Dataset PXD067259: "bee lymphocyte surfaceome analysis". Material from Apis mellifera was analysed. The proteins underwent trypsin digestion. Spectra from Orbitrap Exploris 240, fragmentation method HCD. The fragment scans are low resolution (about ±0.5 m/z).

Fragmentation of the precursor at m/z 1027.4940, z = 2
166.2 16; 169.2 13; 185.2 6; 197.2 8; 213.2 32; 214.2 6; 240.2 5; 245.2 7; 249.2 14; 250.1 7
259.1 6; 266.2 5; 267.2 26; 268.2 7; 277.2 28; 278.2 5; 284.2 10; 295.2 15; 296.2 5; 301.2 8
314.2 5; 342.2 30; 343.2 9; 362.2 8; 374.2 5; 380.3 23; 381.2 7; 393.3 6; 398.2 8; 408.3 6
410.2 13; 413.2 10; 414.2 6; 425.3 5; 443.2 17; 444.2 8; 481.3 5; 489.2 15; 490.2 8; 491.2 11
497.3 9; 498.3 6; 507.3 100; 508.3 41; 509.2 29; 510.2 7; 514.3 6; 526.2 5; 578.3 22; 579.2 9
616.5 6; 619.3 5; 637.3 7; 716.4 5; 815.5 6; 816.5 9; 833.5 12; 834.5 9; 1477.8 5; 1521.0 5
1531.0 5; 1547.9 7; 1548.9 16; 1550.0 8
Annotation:
y1 166.2
y2 295.2
y3 410.2
y4 507.3
y5 578.3
b2 267.2
b3 380.3
b5 637.3
b7 833.5
b14 1547.9
y2-H2O 277.2
y4-H2O 489.2
b2-H2O 249.2
b3-H2O 362.2
b4-H2O 491.2
b5-H2O 619.3
b6-H2O 716.4
b7-H2O 815.5
b7-NH3 816.5
b14-NH3 1531.0
a4 481.3
b3 iso1 381.2
y4 iso1 508.3
y5 iso1 579.2
Match: EHLEKPVPVSNVFAPDEM(+15.99)
How sure: confident
Molecular formula: C91H140N22O30S
Mass error: -4.5 ppm
Bonds covered: 9 of 17
Protein match: 60S ribosomal protein L3 (LOC552445, A0A7M7TG21)
Location: 199-216
Organism: Apis mellifera
Cleavage: one end was not made by the enzyme
Residues whose order the peaks leave open: E1-H2, E4-K5, P6-V7, P8-F13